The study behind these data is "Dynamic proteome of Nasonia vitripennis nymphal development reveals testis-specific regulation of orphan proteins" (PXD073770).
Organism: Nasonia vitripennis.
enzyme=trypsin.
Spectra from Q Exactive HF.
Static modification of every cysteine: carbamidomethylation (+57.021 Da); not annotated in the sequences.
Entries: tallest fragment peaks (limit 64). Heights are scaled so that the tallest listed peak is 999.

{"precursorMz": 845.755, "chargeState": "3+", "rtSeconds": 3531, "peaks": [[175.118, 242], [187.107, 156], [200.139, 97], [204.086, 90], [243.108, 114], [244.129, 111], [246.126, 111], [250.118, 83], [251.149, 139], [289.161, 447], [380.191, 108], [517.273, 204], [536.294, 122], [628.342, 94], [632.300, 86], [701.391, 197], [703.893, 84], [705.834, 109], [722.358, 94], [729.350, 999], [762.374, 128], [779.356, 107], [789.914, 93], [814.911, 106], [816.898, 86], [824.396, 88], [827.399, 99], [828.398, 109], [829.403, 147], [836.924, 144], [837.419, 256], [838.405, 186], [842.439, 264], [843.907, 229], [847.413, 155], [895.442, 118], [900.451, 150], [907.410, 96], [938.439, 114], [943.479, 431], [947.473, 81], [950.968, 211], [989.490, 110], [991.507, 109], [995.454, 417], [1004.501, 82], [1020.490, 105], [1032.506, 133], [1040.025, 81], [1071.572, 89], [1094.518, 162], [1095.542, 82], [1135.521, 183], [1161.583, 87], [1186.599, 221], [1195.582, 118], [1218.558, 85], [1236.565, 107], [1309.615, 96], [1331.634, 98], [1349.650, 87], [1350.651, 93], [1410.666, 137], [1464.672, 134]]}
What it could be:
* DVNQANHQLDTIDKTLPDIDNR - very high, 99%
PTMs: none
Matched intensity: 54%
Cleavages seen: 17 of 21
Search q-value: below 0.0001
Neutral mass: 2534.243 Da
Fragment ions:
y1: 175.12
a2: 187.11
internal NQ: 243.11
internal DK: 244.13
y2: 289.16
y4: 517.27
y9++: 536.29
y5: 632.30
y6: 729.35
b7: 779.36
b15-H2O++: 838.41
y7: 842.44
b15++: 847.41
b16-NH3++: 895.44
b8: 907.41
y8: 943.48
y16++: 947.47
y17++: 1004.50
b9: 1020.49
y18++: 1040.03
y9: 1071.57
y19-NH3++: 1095.54
b10: 1135.52
y10: 1186.60
b11-H2O: 1218.56
b11: 1236.57
b12-H2O: 1331.63
b12: 1349.65
b12 13C: 1350.65
b13: 1464.67